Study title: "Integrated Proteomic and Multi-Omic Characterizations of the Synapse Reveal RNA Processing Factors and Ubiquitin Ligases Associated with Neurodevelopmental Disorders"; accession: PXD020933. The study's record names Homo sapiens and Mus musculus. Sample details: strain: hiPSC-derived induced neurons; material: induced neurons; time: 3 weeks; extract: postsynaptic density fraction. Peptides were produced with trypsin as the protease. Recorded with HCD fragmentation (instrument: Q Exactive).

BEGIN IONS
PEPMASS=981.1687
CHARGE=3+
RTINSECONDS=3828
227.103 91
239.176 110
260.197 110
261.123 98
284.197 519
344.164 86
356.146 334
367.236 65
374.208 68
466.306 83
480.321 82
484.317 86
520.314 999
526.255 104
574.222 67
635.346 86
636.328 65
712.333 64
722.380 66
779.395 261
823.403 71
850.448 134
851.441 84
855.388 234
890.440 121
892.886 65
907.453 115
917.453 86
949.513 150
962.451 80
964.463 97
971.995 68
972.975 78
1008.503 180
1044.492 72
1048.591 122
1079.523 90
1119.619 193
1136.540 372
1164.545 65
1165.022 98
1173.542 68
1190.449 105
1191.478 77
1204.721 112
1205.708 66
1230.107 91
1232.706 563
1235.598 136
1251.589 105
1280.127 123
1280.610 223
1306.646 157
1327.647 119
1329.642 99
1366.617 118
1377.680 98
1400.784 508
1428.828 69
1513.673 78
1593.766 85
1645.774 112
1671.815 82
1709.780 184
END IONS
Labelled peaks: 260.197 is y2, 520.314 is y4, 635.346 is y5, 722.380 is y6, 779.395 is y7, 907.453 is y8, 1008.503 is y9, 1251.589 is y11, 1366.617 is y12, 1709.780 is y15, 855.388 is y15^2+, 1044.492 is y19^2+, 1329.642 is y24^2+, 284.197 is b3, 484.317 is b5, 1119.619 is b11, 1232.706 is b12, 1428.828 is b14, 1645.774 is y15-CH4SO, 466.306 is b5-H2O, 261.123 is PY internal, 344.164 is PVM(+15.99) internal, 367.236 is GLPV internal, 374.208 is PYI internal, 574.222 is PVM(+15.99)DD internal
Top candidate: ALVVTIQEAHGLPVM(+15.99)DDQTQGSDPYIK [strong, 90%]
Modified residues: oxidation on M15
Mass error: +10.3 ppm
Residues whose order the peaks leave open: A1-V3, V4-T5, I6-E8, A9-G11, P13-V14, D17-Q18, P24-Y25, I26-K27